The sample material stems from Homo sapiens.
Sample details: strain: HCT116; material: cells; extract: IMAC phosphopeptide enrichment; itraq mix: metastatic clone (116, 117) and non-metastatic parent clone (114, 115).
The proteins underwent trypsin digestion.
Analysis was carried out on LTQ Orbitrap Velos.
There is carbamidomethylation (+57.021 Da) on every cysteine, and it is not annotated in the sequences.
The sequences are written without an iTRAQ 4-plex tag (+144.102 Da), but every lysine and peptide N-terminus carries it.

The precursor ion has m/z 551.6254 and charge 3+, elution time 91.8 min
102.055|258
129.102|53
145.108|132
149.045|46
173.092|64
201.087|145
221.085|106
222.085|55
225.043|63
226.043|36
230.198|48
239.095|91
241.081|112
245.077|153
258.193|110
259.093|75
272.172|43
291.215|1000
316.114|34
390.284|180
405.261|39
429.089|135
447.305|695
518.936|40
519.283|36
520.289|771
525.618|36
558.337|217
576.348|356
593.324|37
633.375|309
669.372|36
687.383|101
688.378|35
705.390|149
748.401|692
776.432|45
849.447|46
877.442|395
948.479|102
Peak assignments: 291.215 y1; 390.284 y2; 447.305 y3; 576.348 y4; 705.390 y5; 776.432 y6; 258.193 b1; 405.261 b2; 520.289 b3; 633.375 b4; 748.401 b5; 877.442 b6; 948.479 b7; 558.337 y4-H2O; 687.383 y5-H2O; 230.198 a1; 849.447 a6; 173.092 EA-CO internal; 201.087 EA internal; 241.081 EE-H2O internal; 245.077 DE internal; 259.093 EE internal; 316.114 DEA internal; 102.055 imm E; 145.108 intact tag; 688.378 y5-H2O isotope
Possible sequences: {"IFDIDEAEEGVK": "99%"}
Mass error: -0.3 ppm; Source protein: Eukaryotic translation initiation factor 2 subunit 2 (EIF2S2, P20042); Precursor neutral mass: 1651.854 Da; Order taken from the database: none